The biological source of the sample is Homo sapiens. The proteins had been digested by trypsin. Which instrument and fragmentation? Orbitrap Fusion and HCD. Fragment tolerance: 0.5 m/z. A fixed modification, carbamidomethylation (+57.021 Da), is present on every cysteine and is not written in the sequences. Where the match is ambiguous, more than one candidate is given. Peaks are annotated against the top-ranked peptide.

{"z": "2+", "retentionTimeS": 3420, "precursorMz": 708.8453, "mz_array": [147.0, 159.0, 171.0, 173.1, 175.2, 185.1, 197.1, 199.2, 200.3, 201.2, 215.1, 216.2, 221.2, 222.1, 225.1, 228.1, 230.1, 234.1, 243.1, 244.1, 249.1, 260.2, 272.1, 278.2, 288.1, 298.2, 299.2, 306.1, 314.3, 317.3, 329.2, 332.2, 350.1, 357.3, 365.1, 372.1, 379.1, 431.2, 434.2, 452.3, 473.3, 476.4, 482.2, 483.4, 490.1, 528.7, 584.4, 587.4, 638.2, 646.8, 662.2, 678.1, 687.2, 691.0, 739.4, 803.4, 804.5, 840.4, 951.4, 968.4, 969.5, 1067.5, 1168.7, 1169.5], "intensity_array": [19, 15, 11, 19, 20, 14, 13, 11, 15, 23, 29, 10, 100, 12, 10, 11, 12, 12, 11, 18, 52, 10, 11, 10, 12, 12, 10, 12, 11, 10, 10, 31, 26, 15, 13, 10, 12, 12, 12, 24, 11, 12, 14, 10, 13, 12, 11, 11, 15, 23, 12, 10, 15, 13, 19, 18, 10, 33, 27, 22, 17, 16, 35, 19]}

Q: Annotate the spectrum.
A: 147.0 y1 | 278.2 y2 | 365.1 y3 | 452.3 y4 | 638.2 y5 | 739.4 y6 | 840.4 y7 | 968.4 y8 | 1067.5 y9 | 1168.7 y10 | 249.1 b2 | 350.1 b3 | 434.2 y4-H2O | 951.4 y8-NH3 | 332.2 b3-H2O | 431.2 b4-H2O | 221.2 a2 | 159.0 imm. W | 969.5 y8 isotope | 1169.5 y10 isotope

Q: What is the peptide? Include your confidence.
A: TFTVQTTWSSMK - 0.99

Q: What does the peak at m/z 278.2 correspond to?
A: The ion at m/z 278.2 is y2, corresponding to the last 2 residues (MK), charge 1+.

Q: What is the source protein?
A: Kinesin-like protein KIF14 (KIF14, Q15058), residues 1078 to 1089.

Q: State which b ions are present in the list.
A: b2 and b3.